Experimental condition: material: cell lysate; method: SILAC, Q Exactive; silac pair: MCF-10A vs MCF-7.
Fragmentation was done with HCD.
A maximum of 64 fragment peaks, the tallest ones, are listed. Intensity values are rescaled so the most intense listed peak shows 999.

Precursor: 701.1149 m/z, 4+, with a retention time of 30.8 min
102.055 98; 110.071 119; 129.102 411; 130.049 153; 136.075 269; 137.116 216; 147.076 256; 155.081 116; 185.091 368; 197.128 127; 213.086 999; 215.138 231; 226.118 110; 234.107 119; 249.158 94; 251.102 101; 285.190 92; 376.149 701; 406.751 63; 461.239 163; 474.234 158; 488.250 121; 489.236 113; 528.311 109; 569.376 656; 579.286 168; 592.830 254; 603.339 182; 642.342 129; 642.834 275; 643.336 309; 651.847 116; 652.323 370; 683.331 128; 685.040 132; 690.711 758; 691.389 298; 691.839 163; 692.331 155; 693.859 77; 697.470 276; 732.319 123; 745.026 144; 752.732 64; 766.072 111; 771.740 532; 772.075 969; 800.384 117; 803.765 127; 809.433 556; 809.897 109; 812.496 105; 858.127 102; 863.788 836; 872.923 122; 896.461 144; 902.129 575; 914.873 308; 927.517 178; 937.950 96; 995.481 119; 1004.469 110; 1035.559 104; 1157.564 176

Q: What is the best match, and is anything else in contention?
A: PDYLGADQRKTKEDEKDDKPIRAL (firm)

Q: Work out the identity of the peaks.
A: 102.06 (E immonium) | 136.08 (Y immonium) | 185.09 (a2) | 213.09 (b2) | 285.19 (y5++) | 376.15 (b3) | 406.75 (y7++) | 461.24 (a4) | 489.24 (b4) | 528.31 (y9++) | 569.38 (y5) | 592.83 (y10++) | 690.71 (y17+++) | 697.47 (y6) | 732.32 (b7) | 745.03 (b19+++) | 752.73 (y19+++) | 771.74 (y20+++) | 772.08 (y20+++ isotope) | 800.38 (b14-H2O++) | 809.43 (y21+++) | 812.50 (y7) | 863.79 (y22+++) | 902.13 (y23+++) | 927.52 (y8) | 995.48 (b17++) | 1035.56 (y17++)

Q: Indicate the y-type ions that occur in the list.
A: y5, y6, y7, y8, y9, y10, y17, y19, y20, y21, y22 and y23.

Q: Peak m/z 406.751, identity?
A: The signal at m/z 406.751 corresponds to y7++, namely the last 7 residues (DKPIRAL), charge 2+.